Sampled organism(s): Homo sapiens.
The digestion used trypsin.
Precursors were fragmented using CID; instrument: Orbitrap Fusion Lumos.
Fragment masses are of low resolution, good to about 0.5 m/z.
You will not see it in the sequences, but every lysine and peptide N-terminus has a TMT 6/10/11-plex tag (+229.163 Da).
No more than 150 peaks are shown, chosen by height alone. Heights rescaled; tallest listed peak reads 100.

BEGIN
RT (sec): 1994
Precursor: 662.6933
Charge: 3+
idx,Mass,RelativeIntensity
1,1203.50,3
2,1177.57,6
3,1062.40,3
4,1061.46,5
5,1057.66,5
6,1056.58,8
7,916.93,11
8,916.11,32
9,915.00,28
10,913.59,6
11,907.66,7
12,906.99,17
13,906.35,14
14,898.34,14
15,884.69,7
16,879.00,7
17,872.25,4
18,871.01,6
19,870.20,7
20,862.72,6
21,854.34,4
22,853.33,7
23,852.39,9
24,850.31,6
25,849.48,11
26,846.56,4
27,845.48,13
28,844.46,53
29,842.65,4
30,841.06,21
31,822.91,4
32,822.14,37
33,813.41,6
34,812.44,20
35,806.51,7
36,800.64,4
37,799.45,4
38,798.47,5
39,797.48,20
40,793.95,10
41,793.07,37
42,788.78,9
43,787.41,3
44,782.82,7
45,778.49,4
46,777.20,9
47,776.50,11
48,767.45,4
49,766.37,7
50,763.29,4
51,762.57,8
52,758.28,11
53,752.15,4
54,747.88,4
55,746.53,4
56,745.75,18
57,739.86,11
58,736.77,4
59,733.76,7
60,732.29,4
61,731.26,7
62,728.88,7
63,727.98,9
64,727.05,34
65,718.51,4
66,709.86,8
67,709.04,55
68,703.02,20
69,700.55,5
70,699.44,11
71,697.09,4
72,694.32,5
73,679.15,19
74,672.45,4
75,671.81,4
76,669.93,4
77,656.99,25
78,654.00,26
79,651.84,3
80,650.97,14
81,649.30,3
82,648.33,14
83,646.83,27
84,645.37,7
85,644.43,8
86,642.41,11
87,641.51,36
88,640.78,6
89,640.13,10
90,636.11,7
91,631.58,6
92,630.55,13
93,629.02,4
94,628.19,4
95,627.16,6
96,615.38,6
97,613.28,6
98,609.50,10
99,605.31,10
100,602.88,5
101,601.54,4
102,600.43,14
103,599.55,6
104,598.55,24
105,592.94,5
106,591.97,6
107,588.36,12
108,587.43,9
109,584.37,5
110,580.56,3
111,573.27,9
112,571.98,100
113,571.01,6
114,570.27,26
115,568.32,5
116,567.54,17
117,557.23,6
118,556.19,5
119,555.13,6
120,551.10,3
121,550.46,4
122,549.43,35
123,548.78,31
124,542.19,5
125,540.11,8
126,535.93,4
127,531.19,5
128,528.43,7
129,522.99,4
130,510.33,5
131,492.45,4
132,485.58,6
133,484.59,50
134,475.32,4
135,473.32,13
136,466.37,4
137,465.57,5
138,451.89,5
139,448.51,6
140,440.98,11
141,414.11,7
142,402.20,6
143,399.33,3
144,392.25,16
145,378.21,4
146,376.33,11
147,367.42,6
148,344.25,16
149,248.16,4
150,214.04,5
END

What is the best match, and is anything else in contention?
{"NPEGRFPDLTVELNR": 0.99}

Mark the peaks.
402.20 is y3 +LNR, 531.19 is y4 +E, 630.55 is y5 +V, 844.46 is y7 +LT, 1056.58 is y9 +PD, 709.04 is y12 2+ +GRF, 822.14 is y14 2+ +PE, 548.78 is y14 3+, 344.25 is b1 +N, 570.27 is b3 +PE, 392.25 is b5 2+ +GR, 571.98 is b8 2+ +FPD, 679.15 is b10 2+ +LT, 793.07 is b12 2+ +VE, 849.48 is b13 2+ +L, 906.35 is b14 2+ +N, 656.99 is precursor-H2O 3+, 631.58 is y5 isotope, 845.48 is y7 isotope, 1057.66 is y9 isotope

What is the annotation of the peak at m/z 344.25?
The identity of the m/z 344.25 peak is b1: the first residue (N), charge 1+.

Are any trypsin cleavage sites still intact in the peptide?
The sequence shows 1: after R5.